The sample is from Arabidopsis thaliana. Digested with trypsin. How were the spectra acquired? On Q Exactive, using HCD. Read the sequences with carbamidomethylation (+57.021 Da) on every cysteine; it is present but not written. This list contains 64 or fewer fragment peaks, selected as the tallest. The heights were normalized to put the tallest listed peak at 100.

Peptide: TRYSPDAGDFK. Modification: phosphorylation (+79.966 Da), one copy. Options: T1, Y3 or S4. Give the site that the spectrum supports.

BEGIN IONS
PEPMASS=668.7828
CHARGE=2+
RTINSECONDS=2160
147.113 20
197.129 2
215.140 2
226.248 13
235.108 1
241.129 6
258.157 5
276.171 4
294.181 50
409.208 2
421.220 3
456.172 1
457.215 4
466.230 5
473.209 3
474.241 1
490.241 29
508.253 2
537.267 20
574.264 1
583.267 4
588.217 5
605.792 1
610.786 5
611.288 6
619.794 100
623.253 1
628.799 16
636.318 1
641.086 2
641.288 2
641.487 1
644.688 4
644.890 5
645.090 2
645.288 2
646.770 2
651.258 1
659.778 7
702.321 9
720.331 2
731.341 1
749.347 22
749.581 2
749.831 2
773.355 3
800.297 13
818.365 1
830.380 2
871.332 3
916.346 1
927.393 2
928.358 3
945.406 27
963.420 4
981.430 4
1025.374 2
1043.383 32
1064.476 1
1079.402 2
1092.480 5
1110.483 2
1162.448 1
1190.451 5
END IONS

The observation of b_3 at 421.220 and y_8 at 916.346 is consistent with S4 and inconsistent with Y3. It is S4, and not T1, that fits b_2 at 258.157, b_3 at 421.220 and y_9 at 1079.402. The modified residue is S4: TRYS[+79.9663]PDAGDFK.

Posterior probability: 99%
Explained peaks:
- 147.113: y_1 +K
- 294.181: y_2 +F
- 409.208: y_3 +D
- 466.230: y_4 +G
- 537.267: y_5 +A
- 749.347: y_7 +PD
- 916.346: y_8 +S[+79.9663]
- 1079.402: y_9 +Y
- 258.157: b_2 +TR
- 421.220: b_3 +Y
- 588.217: b_4 +S[+79.9663]
- 800.297: b_6 +PD
- 871.332: b_7 +A
- 928.358: b_8 +G
- 1043.383: b_9 +D
- 1190.451: b_10 +F
- 276.171: y_2-H2O
- 731.341: y_7-H2O
- 818.365: y_8-H3PO4
- 981.430: y_9-H3PO4
- 241.129: b_2-NH3
- 490.241: b_4-H3PO4
- 702.321: b_6-H3PO4
- 773.355: b_7-H3PO4
- 830.380: b_8-H3PO4
- 456.172: b_8-NH3 2+
- 945.406: b_9-H3PO4
- 1025.374: b_9-H2O
- 473.209: b_9-H3PO4 2+
- 1092.480: b_10-H3PO4
- 619.794: parent-H3PO4 2+
- 659.778: parent-H2O 2+